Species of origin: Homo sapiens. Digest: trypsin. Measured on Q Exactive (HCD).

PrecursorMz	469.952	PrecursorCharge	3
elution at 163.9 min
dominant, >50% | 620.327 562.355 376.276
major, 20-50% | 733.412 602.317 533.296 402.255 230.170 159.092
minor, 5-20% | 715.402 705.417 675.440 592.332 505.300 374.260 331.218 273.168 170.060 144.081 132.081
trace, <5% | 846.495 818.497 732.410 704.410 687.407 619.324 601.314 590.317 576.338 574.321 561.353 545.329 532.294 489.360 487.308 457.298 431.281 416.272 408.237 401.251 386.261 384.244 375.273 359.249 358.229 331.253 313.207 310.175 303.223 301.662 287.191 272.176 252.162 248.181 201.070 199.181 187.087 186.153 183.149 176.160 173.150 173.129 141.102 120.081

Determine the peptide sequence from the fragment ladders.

A neutral mass of 1406.834 Da follows from the precursor at m/z 469.952 with charge 3+.

Take water plus a proton (19.018) as the start and read the y series from the C-terminus:
y1 376.276: +357.258 = K(+229.16)
y2 562.355: +186.079 = W
y3 675.440: +113.085 = L/I
What remains between the final y ion and the whole peptide (MH+)? 732.40 = a gap that this step does not resolve

b ladder (N-terminus first), start = proton (1.007):
b1 331.218: +330.211 = T with the terminal +229.16
b2 402.255: +71.037 = A
b3 533.296: +131.041 = M
b4 620.327: +87.031 = S
b5 733.412: +113.085 = L/I
b6 846.495: +113.083 = L/I
End of the b ladder to MH+ - H2O: 543.34 = possibly K(+229.16) + W

The matching sequence is (+229.16)-TAMSLLWK(+229.16), which has a calculated mass of 1406.836 Da. The ladders do not distinguish L from I.

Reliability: very strong
Peak annotations: {"620.327": "b4", "562.355": "y2", "376.276": "y1", "533.296": "b3", "602.317": "b4-H2O", "402.255": "b2", "159.092": "W immonium", "733.412": "b5", "230.170": "whole tag", "273.168": "y2-NH3²⁺", "592.332": "a4", "705.417": "a5", "331.218": "b1", "675.440": "y3", "715.402": "b5-H2O", "505.300": "a3", "374.260": "a2", "846.495": "b6", "303.223": "a1", "545.329": "y2-NH3", "384.244": "b2-H2O", "818.497": "a6", "359.249": "y1-NH3"}